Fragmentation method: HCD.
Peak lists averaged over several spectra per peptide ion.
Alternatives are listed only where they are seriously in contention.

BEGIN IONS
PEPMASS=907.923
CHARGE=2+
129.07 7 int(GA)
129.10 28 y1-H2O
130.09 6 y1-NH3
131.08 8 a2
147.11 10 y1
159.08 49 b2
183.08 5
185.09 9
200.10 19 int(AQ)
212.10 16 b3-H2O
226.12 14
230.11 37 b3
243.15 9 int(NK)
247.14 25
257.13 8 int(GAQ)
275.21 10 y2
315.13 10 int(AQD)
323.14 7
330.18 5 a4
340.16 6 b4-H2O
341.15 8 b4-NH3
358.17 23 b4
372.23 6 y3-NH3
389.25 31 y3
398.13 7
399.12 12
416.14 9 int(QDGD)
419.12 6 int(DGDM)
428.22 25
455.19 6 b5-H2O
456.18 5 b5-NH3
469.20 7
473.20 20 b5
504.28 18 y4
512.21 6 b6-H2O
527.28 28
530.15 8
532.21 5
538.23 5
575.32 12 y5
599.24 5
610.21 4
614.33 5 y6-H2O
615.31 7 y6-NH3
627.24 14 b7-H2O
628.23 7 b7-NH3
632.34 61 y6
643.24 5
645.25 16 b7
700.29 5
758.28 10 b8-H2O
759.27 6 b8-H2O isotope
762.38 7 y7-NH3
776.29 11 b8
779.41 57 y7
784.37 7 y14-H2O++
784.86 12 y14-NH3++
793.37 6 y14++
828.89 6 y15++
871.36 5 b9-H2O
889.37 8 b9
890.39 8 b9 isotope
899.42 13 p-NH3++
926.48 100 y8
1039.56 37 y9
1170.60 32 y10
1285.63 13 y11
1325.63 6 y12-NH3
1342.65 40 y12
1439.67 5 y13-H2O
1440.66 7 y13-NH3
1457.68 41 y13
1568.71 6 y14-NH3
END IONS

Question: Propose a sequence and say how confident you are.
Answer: TGAQDGDMIFFGADNKK 99%

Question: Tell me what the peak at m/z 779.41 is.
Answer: Assignment for m/z 779.41: y7, i.e. the last 7 residues (FGADNKK), charge 1+.